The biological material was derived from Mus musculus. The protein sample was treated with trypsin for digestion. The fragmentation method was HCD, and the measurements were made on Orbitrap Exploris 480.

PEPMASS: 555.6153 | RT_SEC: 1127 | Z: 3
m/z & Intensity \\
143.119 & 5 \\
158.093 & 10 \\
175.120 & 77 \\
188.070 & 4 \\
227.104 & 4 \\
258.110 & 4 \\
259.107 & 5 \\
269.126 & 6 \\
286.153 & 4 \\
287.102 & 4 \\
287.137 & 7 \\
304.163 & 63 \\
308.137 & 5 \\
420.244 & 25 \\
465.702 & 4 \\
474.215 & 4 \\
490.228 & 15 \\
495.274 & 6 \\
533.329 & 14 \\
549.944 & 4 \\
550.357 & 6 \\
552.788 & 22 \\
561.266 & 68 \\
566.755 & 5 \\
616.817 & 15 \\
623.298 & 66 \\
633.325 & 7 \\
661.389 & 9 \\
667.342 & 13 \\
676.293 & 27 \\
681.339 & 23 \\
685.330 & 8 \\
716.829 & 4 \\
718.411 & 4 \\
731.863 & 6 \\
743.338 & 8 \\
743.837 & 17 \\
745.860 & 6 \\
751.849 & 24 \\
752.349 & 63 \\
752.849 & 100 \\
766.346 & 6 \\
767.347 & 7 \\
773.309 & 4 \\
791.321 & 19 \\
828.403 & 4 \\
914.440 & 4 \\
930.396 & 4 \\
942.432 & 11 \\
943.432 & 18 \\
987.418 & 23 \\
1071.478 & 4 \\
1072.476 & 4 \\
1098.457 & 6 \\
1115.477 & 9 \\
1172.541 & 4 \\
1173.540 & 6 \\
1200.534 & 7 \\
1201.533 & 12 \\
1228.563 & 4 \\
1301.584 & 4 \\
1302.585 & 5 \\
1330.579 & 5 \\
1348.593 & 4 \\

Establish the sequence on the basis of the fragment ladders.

With m/z 555.6153 and charge 3+, the precursor has a neutral mass of 1663.824 Da.

y-ion ladder, read starting at the C-terminus, from H2O plus a proton (19.018):
y1 175.120: +156.102 = R
y2 304.163: +129.043 = E
y ion 490.228: +186.065 = possibly W, or A + D, or E + G
y ion 561.266: +71.038 = A
y ion 676.293: +115.027 = D
y ion 791.321: +115.028 = D
Delta mass, final y ion to intact peptide (MH+): 873.51 = a gap, not read here

b series, N-terminal end first, starting from the mass of a proton (1.007):
b1 420.244: +419.237 = D with the terminal +304.21
b2 533.329: +113.085 = L/I
b3 661.389: +128.060 = Q
b4 718.411: +57.022 = G

Between the cleavages of b 718.411 and y 791.321, by the precursor mass: 156.11 = R

The steps fix [+304.2071]-DLQGRDDA[186.065 Da]ER, where a mass stands for residues that they leave open. L = Leu or Ile.

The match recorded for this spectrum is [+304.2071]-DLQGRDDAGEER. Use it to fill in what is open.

186.065 Da is GE, whose residues add up to 186.064.
Whole peptide: calculated 1663.809 Da, measured 1663.824.

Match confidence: 99%
Ion assignments: 158.09 is y1-NH3 | 175.12 is y1 | 258.11 is int AGE | 286.15 is y2-H2O | 287.14 is y2-NH3 | 304.16 is y2 | 420.24 is b1 | 465.70 is y8-NH3(2+) | 474.22 is y8(2+) | 490.23 is y4 | 495.27 is b6(2+) | 533.33 is b2 | 549.94 is p-NH3(3+) | 552.79 is b7(2+) | 561.27 is y5 | 566.76 is y10(2+) | 616.82 is b9(2+) | 623.30 is y11(2+) | 661.39 is b3 | 676.29 is y6 | 681.34 is b10(2+) | 718.41 is b4 | 745.86 is b11(2+) | 773.31 is y7-H2O | 791.32 is y7 | 930.40 is y8-NH3 | 987.42 is y9-NH3 | 1115.48 is y10-NH3 | 1228.56 is y11-NH3